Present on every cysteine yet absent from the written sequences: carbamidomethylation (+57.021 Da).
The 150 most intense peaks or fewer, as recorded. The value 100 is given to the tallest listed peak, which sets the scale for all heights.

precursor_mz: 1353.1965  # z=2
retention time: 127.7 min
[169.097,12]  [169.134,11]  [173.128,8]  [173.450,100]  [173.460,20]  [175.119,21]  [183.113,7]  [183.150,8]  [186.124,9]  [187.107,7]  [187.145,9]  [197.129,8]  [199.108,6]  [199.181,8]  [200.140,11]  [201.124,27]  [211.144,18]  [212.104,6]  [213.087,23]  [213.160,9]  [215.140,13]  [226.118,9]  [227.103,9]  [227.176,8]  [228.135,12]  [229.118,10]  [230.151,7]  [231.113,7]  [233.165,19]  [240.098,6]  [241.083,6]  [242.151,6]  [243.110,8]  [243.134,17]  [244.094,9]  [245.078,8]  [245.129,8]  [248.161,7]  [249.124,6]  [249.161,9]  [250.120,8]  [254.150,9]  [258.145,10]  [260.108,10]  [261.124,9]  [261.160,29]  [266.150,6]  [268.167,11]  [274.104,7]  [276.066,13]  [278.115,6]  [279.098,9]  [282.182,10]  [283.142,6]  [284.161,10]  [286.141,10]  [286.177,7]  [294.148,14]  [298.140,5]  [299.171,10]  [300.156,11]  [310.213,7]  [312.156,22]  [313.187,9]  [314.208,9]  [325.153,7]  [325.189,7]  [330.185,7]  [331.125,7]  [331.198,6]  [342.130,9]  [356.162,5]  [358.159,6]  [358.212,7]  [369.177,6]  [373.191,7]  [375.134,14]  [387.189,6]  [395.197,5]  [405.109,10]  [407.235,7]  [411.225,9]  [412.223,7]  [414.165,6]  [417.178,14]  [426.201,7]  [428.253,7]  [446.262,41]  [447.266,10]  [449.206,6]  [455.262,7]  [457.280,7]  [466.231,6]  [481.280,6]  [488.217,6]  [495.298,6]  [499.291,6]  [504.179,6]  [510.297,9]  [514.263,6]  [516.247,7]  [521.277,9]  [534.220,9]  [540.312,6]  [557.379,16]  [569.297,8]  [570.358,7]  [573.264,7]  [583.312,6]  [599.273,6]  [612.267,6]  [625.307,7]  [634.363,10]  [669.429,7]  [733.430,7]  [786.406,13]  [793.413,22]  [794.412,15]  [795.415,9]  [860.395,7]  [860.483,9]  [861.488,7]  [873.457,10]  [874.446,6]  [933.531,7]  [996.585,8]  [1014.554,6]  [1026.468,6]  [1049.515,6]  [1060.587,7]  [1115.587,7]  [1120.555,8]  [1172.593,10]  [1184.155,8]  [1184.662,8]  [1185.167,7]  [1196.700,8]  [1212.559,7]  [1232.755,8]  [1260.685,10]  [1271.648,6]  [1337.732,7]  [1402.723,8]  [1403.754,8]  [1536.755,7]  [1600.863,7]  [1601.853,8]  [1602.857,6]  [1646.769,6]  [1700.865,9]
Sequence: FIVCDEPVSALDVSIQAQVLNLM[Oxidation]K (confidence 90%)
PTMs: oxidation on M23
Elemental formula: C119H197N29O38S2
Share of listed intensity explained: 11%
Bond coverage: 8 of 23
From protein: ABC transporter, ATP-binding protein (oppF4, D5RBU9)
Location: 170-193
Precursor neutral mass: 2704.378 Da
Residues whose order the peaks leave open: F1-I2, V3-V13, S14-I15, Q16-Q18, M23-K24
Explained peaks: 294.148: y2, 407.235: y3, 521.277: y4, 634.363: y5, 733.430: y6, 1060.587: y9, 1260.685: y11, 261.160: b2, 230.151: y2-CH4SO, 457.280: y4-CH4SO, 570.358: y5-CH4SO, 669.429: y6-CH4SO, 996.585: y9-CH4SO, 1196.700: y11-CH4SO, 233.165: a2

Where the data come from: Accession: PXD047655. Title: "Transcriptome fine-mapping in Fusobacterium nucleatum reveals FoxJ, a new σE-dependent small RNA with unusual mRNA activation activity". The biological material was derived from Fusobacterium nucleatum subsp. nucleatum ATCC 23726. Recorded for this sample: strain: ATCC 23726; material: cells; genome: NZ_CP028109.1. The protease here was trypsin. Instrument: Orbitrap Fusion, HCD.